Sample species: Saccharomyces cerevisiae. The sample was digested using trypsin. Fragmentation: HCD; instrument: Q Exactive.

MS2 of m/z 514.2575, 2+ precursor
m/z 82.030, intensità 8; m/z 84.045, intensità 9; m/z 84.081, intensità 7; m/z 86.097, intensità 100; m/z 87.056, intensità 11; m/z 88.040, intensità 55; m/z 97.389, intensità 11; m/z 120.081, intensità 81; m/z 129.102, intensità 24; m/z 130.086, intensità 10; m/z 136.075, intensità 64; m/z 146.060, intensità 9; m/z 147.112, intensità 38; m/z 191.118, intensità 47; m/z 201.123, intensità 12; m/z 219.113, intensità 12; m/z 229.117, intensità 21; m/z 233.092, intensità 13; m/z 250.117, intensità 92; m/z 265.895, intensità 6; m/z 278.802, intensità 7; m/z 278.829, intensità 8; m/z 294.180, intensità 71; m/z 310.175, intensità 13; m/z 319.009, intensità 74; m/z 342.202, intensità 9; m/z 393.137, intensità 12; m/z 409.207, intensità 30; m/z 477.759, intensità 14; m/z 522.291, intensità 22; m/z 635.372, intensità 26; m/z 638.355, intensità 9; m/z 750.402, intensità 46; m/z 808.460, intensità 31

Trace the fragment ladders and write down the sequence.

With a charge of 2+, the precursor at m/z 514.2575 amounts to 1026.500 Da as a neutral molecule.

y series read C-terminus first; origin at water plus a proton (19.018):
y1 147.112: +128.094 = K
y2 294.180: +147.068 = F
y3 409.207: +115.027 = D
y4 522.291: +113.084 = L/I
y5 635.372: +113.081 = L/I
y6 750.402: +115.030 = D
Delta mass, final y ion to intact peptide (MH+): 277.11 = a gap (could be N + Y, in either order)

These steps get as far as (277.11 Da)DLLDFK, leaving the gaps open. Read L as L or I.

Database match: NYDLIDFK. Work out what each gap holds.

NY weighs 277.106, for the gap of 277.11.
The whole peptide comes to 1026.502 Da, against 1026.500 measured.

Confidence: 0.99
Assignments: y1 at 147.11, y2 at 294.18, y3 at 409.21, y4 at 522.29, y5 at 635.37, y6 at 750.40, b3 at 393.14, y1-H2O at 129.10, y1-NH3 at 130.09, a1 at 87.06, a2 at 250.12, internal DL-CO at 201.12, internal DL at 229.12, internal DLI at 342.20, imm K-NH3 at 84.08, imm L/I at 86.10, imm D at 88.04, imm F at 120.08, imm Y at 136.08